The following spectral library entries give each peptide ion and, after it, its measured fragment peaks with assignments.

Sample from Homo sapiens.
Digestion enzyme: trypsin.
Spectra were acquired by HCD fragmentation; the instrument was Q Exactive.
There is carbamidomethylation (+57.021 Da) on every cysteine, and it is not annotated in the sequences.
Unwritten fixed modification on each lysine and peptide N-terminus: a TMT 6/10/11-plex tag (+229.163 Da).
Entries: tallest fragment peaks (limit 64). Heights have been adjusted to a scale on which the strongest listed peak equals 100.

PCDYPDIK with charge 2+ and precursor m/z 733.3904
(120.0804,1%)
(133.0429,1%) imm. C(cam)
(136.0757,3%) imm. Y
(138.0551,2%)
(153.0288,1%)
(155.6277,1%)
(158.1359,2%)
(159.1329,2%)
(173.1493,3%)
(175.1186,4%)
(175.1561,1%)
(176.1594,5%)
(186.1526,3%)
(188.1595,4%)
(213.0864,3%) int(PD)
(228.6170,2%)
(230.1699,84%) whole tag
(230.1817,2%)
(248.1806,13%)
(255.1438,2%)
(273.2122,2%)
(293.1841,2%)
(323.2707,2%)
(344.2122,2%)
(376.2754,38%) y1
(433.2961,2%)
(447.3133,2%)
(454.3757,2%)
(459.2575,11%) a2
(487.2534,9%) b2
(489.3596,69%) y2
(503.2110,2%)
(530.2942,11%)
(533.6573,2%)
(544.3196,2%)
(601.2779,4%)
(602.2805,100%) b3
(604.3848,4%) y3
(633.9928,2%)
(638.8593,2%)
(700.3967,3%)
(700.9016,14%)
(701.4455,30%) y4
(724.3837,3%) prec-H2O++
(737.3468,11%) a4
(755.0864,2%)
(765.3430,32%) b4
(864.5048,27%) y5
(977.4219,40%) b6
(1056.6022,2%)
(1090.5033,7%) b7
(1236.6071,8%)
(1290.6221,3%)
(1291.6257,4%)
(1292.6506,3%)
(1307.6464,12%)
(1308.6438,29%)
(1310.6619,12%)
(1311.6587,24%)
Confidence: 0.99